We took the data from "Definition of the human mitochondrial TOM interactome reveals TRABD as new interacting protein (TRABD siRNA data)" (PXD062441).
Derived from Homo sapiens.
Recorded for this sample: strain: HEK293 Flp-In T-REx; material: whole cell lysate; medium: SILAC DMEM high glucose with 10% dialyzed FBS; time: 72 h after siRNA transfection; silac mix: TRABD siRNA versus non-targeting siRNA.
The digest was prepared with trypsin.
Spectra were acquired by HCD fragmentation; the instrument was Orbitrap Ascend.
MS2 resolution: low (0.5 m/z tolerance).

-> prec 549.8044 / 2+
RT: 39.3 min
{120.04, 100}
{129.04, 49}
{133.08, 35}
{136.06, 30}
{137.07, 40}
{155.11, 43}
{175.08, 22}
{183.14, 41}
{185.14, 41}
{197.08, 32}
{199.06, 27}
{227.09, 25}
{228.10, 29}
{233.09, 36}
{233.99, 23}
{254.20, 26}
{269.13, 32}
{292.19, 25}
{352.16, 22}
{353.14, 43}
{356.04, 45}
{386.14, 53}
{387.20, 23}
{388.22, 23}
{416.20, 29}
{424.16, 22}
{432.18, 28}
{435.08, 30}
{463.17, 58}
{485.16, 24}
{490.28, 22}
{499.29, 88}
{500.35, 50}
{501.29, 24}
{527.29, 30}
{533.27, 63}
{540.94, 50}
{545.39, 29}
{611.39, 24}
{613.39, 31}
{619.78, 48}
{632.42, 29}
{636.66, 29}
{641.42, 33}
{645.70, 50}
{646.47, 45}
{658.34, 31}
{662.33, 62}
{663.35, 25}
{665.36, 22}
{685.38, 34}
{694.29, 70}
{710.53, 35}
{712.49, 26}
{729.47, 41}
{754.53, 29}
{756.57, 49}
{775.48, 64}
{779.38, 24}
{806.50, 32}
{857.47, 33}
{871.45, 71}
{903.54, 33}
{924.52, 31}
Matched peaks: y1 +K(+8) (155.11); y2 +N (269.13); y3 +F (416.20); y4 +E (545.39); y5 +I (658.34); y6 +A (729.47); y7 +Q (857.47); y1-18 (137.07); b3-18 (352.16); b3-17 (353.14); b4-17 (424.16); b6-18 (665.36); precursor-18^2 (540.94); immonium F (120.04)
Peptide: QLQAIEFNK(+8) [99%]
Modified residues: a heavy SILAC label on K9; Chemical formula: C43[13C]6H79N11[15N]2O15; Monoisotopic mass: 1097.5961 Da; Matched intensity: 22%; Bonds covered: 7 of 8; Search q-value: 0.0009; Organism: Homo sapiens; Measured neutral mass: 1097.594 Da; Order not shown by the fragments: Q1-L2